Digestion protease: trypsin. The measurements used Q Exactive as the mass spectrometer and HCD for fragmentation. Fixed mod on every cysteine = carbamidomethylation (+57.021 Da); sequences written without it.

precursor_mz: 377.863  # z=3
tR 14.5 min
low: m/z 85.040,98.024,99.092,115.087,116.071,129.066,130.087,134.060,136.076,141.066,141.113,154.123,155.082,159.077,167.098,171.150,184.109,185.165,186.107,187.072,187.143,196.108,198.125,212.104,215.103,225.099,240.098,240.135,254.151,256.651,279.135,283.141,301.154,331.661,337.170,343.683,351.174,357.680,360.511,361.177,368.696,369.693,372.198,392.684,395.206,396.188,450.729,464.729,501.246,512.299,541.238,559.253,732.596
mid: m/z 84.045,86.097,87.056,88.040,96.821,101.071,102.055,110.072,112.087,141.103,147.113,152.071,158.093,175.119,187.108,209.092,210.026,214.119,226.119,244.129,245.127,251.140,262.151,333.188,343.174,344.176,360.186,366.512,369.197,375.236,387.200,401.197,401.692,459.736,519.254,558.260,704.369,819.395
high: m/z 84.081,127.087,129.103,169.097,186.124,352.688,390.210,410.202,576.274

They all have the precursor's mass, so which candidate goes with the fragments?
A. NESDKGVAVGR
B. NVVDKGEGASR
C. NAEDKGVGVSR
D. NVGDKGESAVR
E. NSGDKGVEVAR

The peptide is NVVDKGEGASR (B). b and y ions matched to peaks: 3 for A, 13 for B, 4 for C, 3 for D and 2 for E.

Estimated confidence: 0.99
Peak assignments:
175.119	y1
262.151	y2
333.188	y3
167.098	y3^2+
390.210	y4
519.254	y5
576.274	y6
704.369	y7
352.688	y7^2+
819.395	y8
410.202	y8^2+
459.736	y9^2+
214.119	b2
158.093	y1-NH3
245.127	y2-NH3
372.198	y4-H2O
501.246	y5-H2O
558.260	y6-H2O
559.253	y6-NH3
343.683	y7-H2O^2+
344.176	y7-NH3^2+
401.197	y8-H2O^2+
401.692	y8-NH3^2+
450.729	y9-H2O^2+
196.108	b2-H2O
87.056	a1
186.124	a2
101.071	internal-GA-CO
129.066	internal-GA
141.066	internal-AS-H2O
159.077	internal-AS
187.072	internal-GE
187.108	internal-VD-CO
215.103	internal-VD
244.129	internal-DK
301.154	internal-DKG
84.045	E-H2O immonium
84.081	K-NH3 immonium
88.040	D immonium
102.055	E immonium
112.087	R-NH3 immonium